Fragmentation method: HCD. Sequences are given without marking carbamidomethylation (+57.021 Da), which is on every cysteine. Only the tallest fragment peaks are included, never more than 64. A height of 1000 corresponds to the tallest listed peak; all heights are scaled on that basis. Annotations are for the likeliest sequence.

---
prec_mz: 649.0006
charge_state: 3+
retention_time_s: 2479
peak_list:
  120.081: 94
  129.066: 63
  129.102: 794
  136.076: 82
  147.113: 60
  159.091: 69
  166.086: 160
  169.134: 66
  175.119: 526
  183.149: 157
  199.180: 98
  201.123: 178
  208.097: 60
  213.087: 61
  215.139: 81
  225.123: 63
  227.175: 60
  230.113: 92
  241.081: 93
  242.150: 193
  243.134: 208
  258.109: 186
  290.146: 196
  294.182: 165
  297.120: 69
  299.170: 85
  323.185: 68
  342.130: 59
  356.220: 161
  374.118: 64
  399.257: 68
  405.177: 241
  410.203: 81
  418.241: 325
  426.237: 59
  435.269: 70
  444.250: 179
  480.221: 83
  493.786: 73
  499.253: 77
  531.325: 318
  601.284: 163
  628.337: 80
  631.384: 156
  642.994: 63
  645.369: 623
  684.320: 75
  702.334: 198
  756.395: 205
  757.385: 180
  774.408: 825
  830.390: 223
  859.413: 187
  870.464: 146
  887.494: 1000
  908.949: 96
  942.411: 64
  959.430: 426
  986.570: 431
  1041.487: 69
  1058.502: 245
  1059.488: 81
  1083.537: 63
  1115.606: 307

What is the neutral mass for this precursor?
1943.980 Da, calculated as (m/z − 1.00728) × 3.

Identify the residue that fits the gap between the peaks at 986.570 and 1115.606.
The gap is 129.036, which matches glutamate (E), residue mass 129.043.

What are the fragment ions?
y1 = 175.12; y2 = 290.15; y3 = 418.24; y4 = 531.33; y5 = 645.37; y5(2+) = 323.19; y6 = 774.41; y7 = 887.49; y7(2+) = 444.25; y8 = 986.57; y8(2+) = 493.79; y9 = 1115.61; y14(2+) = 859.41; y15(2+) = 908.95; b5 = 601.28; b6 = 702.33; b7 = 830.39; b8 = 959.43; b8(2+) = 480.22; b9 = 1058.50; y5-NH3 = 628.34; y6-H2O = 756.40; y6-NH3 = 757.39; y7-NH3 = 870.46; b6-H2O = 684.32; b8-NH3 = 942.41; precursor-H2O(3+) = 642.99; int(LE-CO) = 215.14; int(LE-H2O) = 225.12; int(TQ) = 230.11; int(LE) = 243.13; int(QE) = 258.11; int(DEE) = 374.12

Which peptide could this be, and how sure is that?
KVDEETQEVLENLKDR, high